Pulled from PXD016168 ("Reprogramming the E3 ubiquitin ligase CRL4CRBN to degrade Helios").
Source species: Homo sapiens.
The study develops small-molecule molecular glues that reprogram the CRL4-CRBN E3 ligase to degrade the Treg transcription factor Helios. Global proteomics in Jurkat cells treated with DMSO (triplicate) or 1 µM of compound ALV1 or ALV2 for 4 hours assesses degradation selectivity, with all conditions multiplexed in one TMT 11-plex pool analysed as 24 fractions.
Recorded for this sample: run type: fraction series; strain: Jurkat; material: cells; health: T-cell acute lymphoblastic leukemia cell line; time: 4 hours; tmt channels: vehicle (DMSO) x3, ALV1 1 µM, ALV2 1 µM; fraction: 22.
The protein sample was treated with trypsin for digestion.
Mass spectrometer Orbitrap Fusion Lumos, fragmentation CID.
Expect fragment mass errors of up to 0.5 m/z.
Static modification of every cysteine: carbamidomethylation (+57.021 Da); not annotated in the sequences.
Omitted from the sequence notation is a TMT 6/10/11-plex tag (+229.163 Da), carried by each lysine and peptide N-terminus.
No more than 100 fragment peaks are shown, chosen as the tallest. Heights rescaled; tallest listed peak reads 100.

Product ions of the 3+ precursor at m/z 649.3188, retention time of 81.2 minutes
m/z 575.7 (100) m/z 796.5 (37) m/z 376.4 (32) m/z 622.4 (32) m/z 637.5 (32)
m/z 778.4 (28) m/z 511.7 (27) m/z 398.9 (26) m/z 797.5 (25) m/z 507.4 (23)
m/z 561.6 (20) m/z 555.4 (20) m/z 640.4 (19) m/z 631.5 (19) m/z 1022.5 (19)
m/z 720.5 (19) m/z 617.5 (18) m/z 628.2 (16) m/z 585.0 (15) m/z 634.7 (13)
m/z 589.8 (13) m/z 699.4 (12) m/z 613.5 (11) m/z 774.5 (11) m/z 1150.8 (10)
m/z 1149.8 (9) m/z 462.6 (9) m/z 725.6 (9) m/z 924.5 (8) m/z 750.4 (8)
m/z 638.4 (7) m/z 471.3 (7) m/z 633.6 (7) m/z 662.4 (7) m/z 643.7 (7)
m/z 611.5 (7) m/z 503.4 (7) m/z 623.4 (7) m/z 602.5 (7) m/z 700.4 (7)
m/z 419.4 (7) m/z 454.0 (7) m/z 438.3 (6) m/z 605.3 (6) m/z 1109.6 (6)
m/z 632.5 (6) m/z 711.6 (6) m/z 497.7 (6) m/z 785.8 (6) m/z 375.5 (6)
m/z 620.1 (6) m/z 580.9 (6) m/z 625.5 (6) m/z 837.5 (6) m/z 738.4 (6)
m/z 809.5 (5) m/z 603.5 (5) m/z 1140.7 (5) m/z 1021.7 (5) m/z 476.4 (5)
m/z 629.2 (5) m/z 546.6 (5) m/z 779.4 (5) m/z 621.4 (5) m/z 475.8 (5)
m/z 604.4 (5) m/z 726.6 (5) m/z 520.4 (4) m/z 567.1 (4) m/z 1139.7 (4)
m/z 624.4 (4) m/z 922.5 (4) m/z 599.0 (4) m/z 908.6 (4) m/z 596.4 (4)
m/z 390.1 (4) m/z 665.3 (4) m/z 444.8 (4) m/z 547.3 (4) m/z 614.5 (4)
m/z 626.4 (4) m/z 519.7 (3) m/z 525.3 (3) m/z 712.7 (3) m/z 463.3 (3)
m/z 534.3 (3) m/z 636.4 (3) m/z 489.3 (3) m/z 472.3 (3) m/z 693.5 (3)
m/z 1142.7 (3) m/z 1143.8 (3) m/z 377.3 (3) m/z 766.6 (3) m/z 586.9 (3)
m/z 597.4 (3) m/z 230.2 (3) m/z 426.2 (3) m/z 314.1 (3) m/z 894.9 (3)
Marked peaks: 376.4 [y1 +K] | 463.3 [y2 +S] | 637.5 [y4 +SS] | 797.5 [y5 +C] | 585.0 [y8(2+) +EEI] | 628.2 [y9(2+) +S] | 778.4 [b5] | 575.7 [b8(2+) +EEI] | 377.3 [y1+i] | 638.4 [y4+i] | 779.4 [b5+i]
ID: CFPGSEEICSSSK (95%)
Elemental formula: C76[13C]8H134N18[15N]2O28S2
Error: +1.0 ppm
Explained intensity: 27%
Bonds covered: 6 of 12
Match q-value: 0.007
Protein: Bifunctional 3'-5' exonuclease/ATP-dependent helicase WRN (WRN, Q14191)
Species: Homo sapiens